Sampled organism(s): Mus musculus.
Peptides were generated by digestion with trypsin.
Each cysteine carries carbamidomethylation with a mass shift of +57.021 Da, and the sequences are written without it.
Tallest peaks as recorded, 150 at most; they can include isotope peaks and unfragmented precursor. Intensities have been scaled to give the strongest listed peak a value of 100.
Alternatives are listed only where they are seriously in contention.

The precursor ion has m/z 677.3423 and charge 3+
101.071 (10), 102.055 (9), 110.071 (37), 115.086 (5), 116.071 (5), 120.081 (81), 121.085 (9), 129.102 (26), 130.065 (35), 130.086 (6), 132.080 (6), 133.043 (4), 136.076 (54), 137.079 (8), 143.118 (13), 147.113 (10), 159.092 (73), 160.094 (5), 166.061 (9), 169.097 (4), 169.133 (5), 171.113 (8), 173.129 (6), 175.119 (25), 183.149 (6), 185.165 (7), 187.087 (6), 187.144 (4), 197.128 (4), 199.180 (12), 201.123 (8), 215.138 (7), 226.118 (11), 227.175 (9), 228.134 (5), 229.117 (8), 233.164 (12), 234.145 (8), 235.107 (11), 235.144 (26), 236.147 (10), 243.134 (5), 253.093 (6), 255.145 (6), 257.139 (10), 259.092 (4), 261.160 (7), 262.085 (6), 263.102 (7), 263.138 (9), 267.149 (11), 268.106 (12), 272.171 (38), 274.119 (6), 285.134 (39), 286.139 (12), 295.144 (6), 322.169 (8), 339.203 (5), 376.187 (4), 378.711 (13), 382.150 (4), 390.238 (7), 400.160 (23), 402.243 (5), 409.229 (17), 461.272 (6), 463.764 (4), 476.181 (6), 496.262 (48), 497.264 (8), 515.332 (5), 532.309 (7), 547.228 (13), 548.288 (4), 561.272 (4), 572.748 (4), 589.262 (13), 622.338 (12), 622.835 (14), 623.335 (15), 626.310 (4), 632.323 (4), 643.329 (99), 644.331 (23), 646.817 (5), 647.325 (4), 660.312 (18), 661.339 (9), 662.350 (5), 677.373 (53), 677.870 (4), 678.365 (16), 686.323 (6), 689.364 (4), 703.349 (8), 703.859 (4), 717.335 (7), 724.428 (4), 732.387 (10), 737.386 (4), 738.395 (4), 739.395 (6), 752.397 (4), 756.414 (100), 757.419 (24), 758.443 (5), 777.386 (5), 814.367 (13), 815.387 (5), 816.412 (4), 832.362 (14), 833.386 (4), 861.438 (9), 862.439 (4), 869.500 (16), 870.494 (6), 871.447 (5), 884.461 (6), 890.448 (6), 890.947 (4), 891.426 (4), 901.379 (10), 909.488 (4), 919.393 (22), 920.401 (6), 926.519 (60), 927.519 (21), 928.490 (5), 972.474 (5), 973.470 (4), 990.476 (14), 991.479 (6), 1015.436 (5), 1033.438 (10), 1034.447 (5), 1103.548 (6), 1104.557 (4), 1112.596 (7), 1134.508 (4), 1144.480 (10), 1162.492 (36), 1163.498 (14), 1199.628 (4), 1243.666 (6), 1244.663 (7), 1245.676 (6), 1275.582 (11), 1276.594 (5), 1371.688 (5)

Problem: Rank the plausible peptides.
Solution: TCVDLPQLLEEAEAAGVSK
Confidence in the match: 99%
Also possible: none

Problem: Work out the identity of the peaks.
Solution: 147.113 y1, 234.145 y2, 390.238 y4, 461.272 y5, 532.309 y6, 661.339 y7, 732.387 y8, 861.438 y9, 990.476 y10, 1103.548 y11, 262.085 b2, 476.181 b4, 589.262 b5, 686.323 b6, 814.367 b7, 129.102 y1-H2O, 130.086 y1-NH3, 643.329 y7-H2O, 322.169 y7-H2O 2+, 972.474 y10-H2O, 1199.628 y12-NH3, 561.272 a5, 101.071 immonium Q, 102.055 immonium E, 133.043 immonium C(cam), 644.331 y7-H2O M+1, 862.439 y9 M+1, 973.470 y10-H2O M+1, 991.479 y10 M+1, 1104.557 y11 M+1

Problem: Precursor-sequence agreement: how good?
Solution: A theoretical m/z of 677.3419 puts the error at +0.6 ppm.

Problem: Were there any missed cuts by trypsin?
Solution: It has none.

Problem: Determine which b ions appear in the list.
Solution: b2, b4, b5, b6 and b7.